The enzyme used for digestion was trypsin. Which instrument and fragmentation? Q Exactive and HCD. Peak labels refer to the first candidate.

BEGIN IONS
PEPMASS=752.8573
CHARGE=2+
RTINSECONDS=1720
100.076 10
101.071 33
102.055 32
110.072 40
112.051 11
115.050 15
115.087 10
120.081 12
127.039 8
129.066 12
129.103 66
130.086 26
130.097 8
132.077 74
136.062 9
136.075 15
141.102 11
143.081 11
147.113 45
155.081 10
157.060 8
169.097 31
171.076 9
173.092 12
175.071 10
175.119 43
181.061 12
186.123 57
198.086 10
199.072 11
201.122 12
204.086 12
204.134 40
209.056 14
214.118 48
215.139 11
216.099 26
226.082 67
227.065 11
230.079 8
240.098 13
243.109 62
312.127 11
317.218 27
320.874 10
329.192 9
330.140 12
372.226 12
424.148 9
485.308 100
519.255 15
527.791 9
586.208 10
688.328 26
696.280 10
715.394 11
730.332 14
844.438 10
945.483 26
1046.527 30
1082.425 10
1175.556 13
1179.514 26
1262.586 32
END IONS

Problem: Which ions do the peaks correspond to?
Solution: Imm-Q at 101.071; Imm-E at 102.055; y1-H2O at 129.103; y1-NH3 at 130.086; y1 at 147.113; y2-H2O at 186.123; y2 at 204.134; b2-NH3 at 226.082; b2 at 243.109; b3-H2O at 312.127; y3 at 317.218; b3 at 330.140; y5 at 485.308; y7 at 715.394; y8 at 844.438; y9 at 945.483; y10 at 1046.527; y11 at 1175.556; y12 at 1262.586

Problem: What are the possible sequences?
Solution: NQSETTETEPAIGK
Certainty: very high, 99%

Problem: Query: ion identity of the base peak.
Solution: m/z 485.308 is due to y5, that is, the last 5 residues (PAIGK), charge 1+.

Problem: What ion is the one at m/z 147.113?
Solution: That peak, m/z 147.113, is y1: the last residue (K), charge 1+.

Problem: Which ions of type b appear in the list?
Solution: b2 and b3.

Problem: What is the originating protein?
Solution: LD02331p (Dmel\CG4294, Q9W238), residues 1210 to 1223 (shared; other genes: 1).